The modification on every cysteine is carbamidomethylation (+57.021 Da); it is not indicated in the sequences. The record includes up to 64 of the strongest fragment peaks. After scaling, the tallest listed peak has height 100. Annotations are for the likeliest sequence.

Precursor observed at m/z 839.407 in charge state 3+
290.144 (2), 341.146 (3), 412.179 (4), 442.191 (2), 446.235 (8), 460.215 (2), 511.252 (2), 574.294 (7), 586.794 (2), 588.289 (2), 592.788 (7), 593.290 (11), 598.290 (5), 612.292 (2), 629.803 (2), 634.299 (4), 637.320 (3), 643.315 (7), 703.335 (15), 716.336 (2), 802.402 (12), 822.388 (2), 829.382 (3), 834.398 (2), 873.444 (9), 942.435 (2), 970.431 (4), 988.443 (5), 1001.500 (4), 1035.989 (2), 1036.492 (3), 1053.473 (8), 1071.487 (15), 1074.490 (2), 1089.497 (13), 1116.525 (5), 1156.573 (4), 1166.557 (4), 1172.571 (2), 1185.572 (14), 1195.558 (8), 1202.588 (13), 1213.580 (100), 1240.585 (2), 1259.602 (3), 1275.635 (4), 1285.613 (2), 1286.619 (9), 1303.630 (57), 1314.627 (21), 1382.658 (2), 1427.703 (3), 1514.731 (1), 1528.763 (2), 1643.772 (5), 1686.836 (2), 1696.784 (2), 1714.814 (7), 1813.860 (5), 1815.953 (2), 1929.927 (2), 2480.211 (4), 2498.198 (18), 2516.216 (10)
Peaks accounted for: 290.14 -> y2 | 341.15 -> int PDQ | 412.18 -> int PDQA | 442.19 -> int TPDQ | 446.24 -> y4 | 460.22 -> b4 | 511.25 -> int PDQAV | 574.29 -> y5 | 588.29 -> b5 | 592.79 -> b11-H2O^2 | 593.29 -> b11-NH3^2 | 598.29 -> y11-H2O^2 | 643.32 -> b12-H2O^2 | 703.34 -> y6 | 716.34 -> b6 | 802.40 -> y7 | 822.39 -> b15^2 | 873.44 -> y8 | 970.43 -> b9-H2O | 988.44 -> b9 | 1001.50 -> y9 | 1035.99 -> b19^2 | 1036.49 -> b19^2+i | 1071.49 -> b10-H2O | 1089.50 -> b10 | 1116.53 -> y10 | 1185.57 -> b11-NH3 | 1195.56 -> y11-H2O | 1202.59 -> b11 | 1213.58 -> y11 | 1275.64 -> a12 | 1285.61 -> b12-H2O | 1286.62 -> b12-NH3 | 1303.63 -> b12 | 1314.63 -> y12 | 1382.66 -> b13-H2O | 1427.70 -> y13 | 1528.76 -> y14 | 1643.77 -> b15 | 1686.84 -> y16 | 1696.78 -> b16-H2O | 1714.81 -> b16 | 1813.86 -> b17 | 2516.22 -> parent
Potential peptides:
1) KAMEQQNGTTLTPDQAVEQGVDR (99%)
Molecular formula: C102H170N32O40S
Monoisotopic mass: 2515.1973 Da
Intensity explained: 85%
Backbone bonds with an ion: 16 of 22
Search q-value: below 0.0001
Protein match: Parvulin-like PPIase (CCNA_01971, A0A0H3C975)
Protein positions: 64-86
Observed mass: 2515.199 Da

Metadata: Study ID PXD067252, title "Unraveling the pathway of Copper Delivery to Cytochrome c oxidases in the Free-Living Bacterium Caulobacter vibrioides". The biological source of the sample is Caulobacter vibrioides NA1000. Sample conditions: strain: NA1000; material: whole cells. Proteolytic enzyme: trypsin. Measured on timsTOF Pro.